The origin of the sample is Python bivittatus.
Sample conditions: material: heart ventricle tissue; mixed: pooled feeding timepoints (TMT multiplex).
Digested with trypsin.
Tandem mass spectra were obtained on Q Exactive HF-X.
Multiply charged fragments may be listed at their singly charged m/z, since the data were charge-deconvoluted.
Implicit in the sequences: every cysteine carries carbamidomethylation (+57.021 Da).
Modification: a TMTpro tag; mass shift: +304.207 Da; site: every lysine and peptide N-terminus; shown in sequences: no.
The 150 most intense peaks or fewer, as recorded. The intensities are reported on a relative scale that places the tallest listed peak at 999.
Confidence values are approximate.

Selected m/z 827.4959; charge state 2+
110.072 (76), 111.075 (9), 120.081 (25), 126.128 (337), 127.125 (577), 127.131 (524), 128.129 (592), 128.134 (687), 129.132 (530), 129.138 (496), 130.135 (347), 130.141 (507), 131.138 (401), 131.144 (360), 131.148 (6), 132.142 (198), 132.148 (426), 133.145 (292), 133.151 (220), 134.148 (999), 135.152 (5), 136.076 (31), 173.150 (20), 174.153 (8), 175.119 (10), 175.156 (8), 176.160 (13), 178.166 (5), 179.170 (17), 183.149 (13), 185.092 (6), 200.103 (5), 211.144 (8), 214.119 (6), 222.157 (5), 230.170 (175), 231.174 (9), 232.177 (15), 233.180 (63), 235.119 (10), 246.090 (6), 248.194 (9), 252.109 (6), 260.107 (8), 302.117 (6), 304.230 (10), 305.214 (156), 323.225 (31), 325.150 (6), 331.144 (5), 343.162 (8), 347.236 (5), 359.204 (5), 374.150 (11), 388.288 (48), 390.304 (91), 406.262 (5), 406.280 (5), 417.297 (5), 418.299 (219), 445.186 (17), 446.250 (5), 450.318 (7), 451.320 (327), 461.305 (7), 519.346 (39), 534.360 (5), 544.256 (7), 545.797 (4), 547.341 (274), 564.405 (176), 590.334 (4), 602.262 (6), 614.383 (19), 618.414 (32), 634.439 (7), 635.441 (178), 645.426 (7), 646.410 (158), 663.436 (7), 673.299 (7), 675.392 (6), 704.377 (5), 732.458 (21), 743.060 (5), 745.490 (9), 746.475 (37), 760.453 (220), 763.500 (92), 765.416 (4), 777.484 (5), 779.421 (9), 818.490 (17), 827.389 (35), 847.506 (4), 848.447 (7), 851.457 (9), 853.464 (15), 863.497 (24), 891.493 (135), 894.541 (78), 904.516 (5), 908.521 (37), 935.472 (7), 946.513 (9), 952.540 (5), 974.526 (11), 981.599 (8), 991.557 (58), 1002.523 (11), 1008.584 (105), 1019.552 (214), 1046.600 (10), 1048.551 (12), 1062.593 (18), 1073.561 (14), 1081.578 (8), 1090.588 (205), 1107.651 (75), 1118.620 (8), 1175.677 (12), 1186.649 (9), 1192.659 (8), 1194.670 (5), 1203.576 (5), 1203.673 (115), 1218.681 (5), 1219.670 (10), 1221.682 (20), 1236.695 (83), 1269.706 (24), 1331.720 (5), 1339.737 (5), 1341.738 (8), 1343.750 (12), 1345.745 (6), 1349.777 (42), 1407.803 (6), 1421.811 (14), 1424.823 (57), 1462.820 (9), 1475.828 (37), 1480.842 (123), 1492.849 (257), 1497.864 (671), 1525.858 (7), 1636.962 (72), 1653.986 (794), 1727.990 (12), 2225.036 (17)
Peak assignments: [(451.32, "y1"), (564.41, "y2"), (635.44, "y3"), (763.50, "y4"), (894.54, "y5"), (1008.58, "y6"), (1107.65, "y7"), (1236.70, "y8"), (418.30, "b1"), (547.34, "b2"), (646.41, "b3"), (760.45, "b4"), (891.49, "b5"), (1019.55, "b6"), (1090.59, "b7"), (1203.67, "b8"), (745.49, "y4-H2O"), (746.48, "y4-NH3"), (991.56, "y6-NH3"), (1218.68, "y8-H2O"), (1219.67, "y8-NH3"), (1002.52, "b6-NH3"), (1073.56, "b7-NH3"), (1186.65, "b8-NH3"), (390.30, "a1"), (519.35, "a2"), (618.41, "a3"), (732.46, "a4"), (863.50, "a5"), (1062.59, "a7"), (1175.68, "a8"), (818.49, "prec-H2O++"), (1653.99, "prec"), (200.10, "internal-QA"), (214.12, "internal-VN"), (246.09, "internal-NM"), (260.11, "internal-MQ"), (325.15, "internal-EVN-H2O"), (331.14, "internal-MQA"), (343.16, "internal-EVN"), (374.15, "internal-NMQ"), (445.19, "internal-NMQA"), (305.21, "intact tag"), (126.13, "reporter"), (127.13, "reporter"), (127.13, "reporter"), (128.13, "reporter"), (128.13, "reporter"), (129.13, "reporter"), (129.14, "reporter"), (130.14, "reporter"), (130.14, "reporter"), (131.14, "reporter"), (131.14, "reporter"), (131.15, "reporter"), (132.14, "reporter"), (132.15, "reporter"), (133.15, "reporter"), (133.15, "reporter"), (134.15, "reporter"), (135.15, "reporter")]
Top hit: LEVNMQALK
ID confidence: confident
PTMs: only the fixed ones | Formula: C61[13C]14H130N14[15N]4O20S | Theoretical neutral mass: 1652.9781 Da | Precursor mass error: -0.5 ppm | Matched intensity: 83% | Order not fixed by the main ion series: none